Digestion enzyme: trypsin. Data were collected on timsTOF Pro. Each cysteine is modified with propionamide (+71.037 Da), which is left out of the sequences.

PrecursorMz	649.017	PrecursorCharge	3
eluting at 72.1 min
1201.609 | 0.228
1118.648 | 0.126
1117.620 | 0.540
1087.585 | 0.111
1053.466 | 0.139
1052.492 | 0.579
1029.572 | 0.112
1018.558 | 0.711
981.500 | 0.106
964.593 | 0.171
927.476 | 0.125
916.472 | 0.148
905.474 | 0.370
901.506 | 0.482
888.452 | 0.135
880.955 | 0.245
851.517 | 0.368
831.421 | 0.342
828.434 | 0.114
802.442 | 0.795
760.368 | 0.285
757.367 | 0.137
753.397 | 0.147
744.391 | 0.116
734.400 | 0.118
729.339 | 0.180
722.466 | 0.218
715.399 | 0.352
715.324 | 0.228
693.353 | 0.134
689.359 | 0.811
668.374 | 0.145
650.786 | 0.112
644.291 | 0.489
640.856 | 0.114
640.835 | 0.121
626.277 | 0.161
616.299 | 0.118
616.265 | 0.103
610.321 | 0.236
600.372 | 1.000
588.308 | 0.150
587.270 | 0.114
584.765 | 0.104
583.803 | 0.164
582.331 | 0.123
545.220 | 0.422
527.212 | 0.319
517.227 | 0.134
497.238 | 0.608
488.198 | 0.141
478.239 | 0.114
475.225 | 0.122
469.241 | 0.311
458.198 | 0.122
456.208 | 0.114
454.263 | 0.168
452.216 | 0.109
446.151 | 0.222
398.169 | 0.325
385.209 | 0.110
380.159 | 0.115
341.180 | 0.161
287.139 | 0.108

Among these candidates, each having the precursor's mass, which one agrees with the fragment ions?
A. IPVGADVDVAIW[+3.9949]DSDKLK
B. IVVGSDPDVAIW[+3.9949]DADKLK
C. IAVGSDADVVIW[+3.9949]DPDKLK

C
b and y ion matches: 1 for A, 2 for B and 10 for C.

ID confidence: 90%
Labelled peaks: {"PDK internal": 341.180, "ADVV internal": 385.209, "PDKL internal": 454.263, "DPDK internal": 456.208, "y(5)": 600.372, "y(6)": 715.399, "b(8)": 729.339, "y(15)^2": 831.421, "y(16)^2": 880.955, "y(7)-17": 888.452, "y(7)": 905.474, "y(17)^2": 916.472, "b(10)": 927.476, "y(8)": 1018.558, "y(9)": 1117.620}